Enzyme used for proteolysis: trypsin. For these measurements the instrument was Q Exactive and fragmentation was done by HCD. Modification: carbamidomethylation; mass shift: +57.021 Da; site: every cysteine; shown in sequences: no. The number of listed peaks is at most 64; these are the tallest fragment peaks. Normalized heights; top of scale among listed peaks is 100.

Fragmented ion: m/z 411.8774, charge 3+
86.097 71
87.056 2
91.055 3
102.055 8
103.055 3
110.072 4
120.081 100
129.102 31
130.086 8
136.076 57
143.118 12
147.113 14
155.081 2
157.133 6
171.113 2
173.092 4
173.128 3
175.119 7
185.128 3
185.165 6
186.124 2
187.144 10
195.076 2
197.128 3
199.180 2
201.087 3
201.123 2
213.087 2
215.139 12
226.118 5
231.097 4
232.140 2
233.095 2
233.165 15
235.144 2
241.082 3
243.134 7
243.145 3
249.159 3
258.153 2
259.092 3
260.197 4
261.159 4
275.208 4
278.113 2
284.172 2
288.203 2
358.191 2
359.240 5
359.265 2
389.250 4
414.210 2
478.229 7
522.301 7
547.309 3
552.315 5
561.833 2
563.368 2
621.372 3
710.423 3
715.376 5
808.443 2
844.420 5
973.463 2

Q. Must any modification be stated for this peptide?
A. No reportable modification.

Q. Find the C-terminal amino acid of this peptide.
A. The residue is lysine (K).

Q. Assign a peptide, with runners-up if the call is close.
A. FLEEYYNKK, confident, 99%

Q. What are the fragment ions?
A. {"immonium F": 120.081, "immonium L/I": 86.097, "immonium Y": 136.076, "y1-18": 129.102, "a2": 233.165, "y1": 147.113, "LE-28 internal": 215.139, "immonium E": 102.055, "y1-17": 130.086, "LE internal": 243.134, "y7-18^2": 478.229, "y4": 552.315, "y5": 715.376, "y6": 844.420, "EE-28 internal": 231.097, "y2": 275.208, "y3": 389.250, "b2": 261.159, "NK internal": 243.145, "EE internal": 259.092, "EE-18 internal": 241.082, "y5^2": 358.191, "YN internal": 278.113, "y7": 973.463, "immonium N": 87.056}